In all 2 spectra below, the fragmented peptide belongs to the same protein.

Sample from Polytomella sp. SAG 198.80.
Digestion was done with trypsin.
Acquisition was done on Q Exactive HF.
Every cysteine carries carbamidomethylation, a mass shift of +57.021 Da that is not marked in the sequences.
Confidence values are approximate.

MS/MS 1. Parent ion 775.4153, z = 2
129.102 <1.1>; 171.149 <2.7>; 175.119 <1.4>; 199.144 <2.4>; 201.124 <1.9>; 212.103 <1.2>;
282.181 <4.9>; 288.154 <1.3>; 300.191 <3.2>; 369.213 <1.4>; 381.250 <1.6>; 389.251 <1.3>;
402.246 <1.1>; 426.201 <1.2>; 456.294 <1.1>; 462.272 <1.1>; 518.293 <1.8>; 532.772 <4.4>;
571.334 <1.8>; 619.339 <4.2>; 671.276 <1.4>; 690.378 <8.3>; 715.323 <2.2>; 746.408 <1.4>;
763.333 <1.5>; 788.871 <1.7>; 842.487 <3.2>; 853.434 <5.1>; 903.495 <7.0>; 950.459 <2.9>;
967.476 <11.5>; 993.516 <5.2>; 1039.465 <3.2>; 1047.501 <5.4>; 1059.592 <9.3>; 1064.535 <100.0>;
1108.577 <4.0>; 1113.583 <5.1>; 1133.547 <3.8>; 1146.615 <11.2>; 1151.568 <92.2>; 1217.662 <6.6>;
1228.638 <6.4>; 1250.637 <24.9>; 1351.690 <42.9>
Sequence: VVTVSPNYATEITR (99%)
Explained peaks: a2 at 171.149, y1 at 175.119, b2 at 199.144, int VT at 201.124, int PN at 212.103, b3-H2O at 282.181, int TVS at 288.154, b3 at 300.191, b4-H2O at 381.250, y3 at 389.251, y4 at 518.293, y9(2+) at 532.772, y5 at 619.339, y6 at 690.378, y7 at 853.434, y8-NH3 at 950.459, y8 at 967.476, y9-NH3 at 1047.501, y9 at 1064.535, y10-H2O at 1133.547, y10 at 1151.568, y11 at 1250.637, y12 at 1351.690

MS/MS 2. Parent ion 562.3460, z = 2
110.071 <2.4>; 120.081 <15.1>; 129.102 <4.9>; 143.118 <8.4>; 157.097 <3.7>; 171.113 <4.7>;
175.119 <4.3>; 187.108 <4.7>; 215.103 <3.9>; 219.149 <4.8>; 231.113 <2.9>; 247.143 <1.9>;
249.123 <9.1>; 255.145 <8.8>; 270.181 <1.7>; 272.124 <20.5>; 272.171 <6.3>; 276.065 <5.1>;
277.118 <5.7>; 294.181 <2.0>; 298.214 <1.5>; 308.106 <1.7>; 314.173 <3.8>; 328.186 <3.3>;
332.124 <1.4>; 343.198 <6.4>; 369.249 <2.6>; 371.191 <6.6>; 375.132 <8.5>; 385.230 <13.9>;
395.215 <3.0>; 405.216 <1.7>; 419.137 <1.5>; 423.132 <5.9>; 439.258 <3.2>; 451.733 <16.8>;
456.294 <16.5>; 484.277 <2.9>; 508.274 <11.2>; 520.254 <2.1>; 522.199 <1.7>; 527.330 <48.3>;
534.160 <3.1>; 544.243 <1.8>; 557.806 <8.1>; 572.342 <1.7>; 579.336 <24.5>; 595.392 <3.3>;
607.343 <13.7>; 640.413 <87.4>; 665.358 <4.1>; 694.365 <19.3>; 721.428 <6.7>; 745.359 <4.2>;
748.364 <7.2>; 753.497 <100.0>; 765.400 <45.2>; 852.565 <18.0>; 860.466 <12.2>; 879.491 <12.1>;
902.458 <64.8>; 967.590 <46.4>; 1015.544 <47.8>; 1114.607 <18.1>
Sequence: GVDVLIAALPR (99%)
Explained peaks: a2 at 129.102, b2 at 157.097, y1 at 175.119, int VD-CO at 187.108, int VD at 215.103, y2-NH3 at 255.145, b3 at 272.124, y2 at 272.171, int LIA at 298.214, int VDV at 314.173, int DVL at 328.186, a4 at 343.198, int LIAA at 369.249, b4 at 371.191, y4 at 456.294, b5 at 484.277, y5 at 527.330, y6 at 640.413, b8-H2O at 721.428, y7 at 753.497, y8 at 852.565, y9 at 967.590

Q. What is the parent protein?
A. Starch synthase, chloroplastic/amyloplastic (PPAR00522_LOCUS4721, A0A7S0USV1, Polytomella parva).

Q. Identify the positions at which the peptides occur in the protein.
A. VVTVSPNYATEITR (348-361), GVDVLIAALPR (444-454).

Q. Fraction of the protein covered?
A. They cover 5% of the protein, 25 of its 500 residues.